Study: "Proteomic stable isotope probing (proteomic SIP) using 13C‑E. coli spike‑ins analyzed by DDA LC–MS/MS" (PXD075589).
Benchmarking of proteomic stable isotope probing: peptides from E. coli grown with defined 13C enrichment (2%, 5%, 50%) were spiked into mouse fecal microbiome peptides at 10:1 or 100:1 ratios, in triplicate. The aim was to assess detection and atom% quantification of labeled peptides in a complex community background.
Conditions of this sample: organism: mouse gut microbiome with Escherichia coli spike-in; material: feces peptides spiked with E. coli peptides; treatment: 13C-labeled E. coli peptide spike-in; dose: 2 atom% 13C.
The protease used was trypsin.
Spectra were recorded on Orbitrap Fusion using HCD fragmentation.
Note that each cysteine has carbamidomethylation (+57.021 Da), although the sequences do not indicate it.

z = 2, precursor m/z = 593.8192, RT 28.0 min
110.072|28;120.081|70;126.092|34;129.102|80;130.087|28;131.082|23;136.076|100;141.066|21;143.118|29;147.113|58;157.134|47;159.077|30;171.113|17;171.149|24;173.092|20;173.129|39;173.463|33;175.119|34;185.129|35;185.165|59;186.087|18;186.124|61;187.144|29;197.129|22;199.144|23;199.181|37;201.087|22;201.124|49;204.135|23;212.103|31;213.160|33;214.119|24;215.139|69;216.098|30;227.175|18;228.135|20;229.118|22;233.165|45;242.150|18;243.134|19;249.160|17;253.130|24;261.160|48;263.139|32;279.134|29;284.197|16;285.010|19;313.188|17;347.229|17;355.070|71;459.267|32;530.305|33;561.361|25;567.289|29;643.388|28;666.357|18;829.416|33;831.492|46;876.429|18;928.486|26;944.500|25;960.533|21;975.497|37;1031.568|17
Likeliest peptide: EIANEVVEVGK
Estimated confidence: probable, 90%
Not ruled out: none close
Mods: none
Share of listed intensity explained: 17%
Cleavages seen: 3 of 10
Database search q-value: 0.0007
Order not fixed by the main ion series: E1-I2, A3-V9
Fragment ions:
129.102	y1-18
130.087	y1-17
147.113	y1
186.124	y2-18
204.135	y2
215.139	a2
243.134	b2
944.500	y9